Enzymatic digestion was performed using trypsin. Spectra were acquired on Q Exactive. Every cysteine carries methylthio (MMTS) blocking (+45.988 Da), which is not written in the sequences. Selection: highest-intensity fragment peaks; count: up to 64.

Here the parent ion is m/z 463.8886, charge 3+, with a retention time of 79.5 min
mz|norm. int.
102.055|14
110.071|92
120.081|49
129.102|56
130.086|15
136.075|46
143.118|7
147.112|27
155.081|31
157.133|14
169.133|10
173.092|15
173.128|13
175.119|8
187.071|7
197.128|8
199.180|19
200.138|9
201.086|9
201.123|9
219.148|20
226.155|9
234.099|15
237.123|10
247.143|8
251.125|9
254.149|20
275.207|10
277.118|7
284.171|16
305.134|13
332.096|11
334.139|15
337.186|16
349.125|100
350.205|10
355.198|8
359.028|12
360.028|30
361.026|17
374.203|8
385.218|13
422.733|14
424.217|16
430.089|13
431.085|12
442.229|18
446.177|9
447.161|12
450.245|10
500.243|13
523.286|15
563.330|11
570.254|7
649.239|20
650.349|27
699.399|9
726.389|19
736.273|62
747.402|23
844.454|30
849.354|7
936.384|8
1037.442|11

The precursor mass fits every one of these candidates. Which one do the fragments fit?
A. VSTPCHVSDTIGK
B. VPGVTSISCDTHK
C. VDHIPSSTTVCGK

B. The number of matched b and y ions is 1 for A, 11 for B and 1 for C.

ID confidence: 99%
Interpreted peaks:
mz,ion
147.112,y1 +K
284.171,y2 +H
385.218,y3 +T
500.243,y4 +D
649.239,y5 +C
736.273,y6 +S
849.354,y7 +I
936.384,y8 +S
1037.442,y9 +T
197.128,b2 +VP
254.149,b3 +G
129.102,y1-H2O
130.086,y1-NH3
523.286,b6-H2O
169.133,a2
226.155,a3
355.198,internal PGVT
442.229,internal PGVTS
110.071,imm. H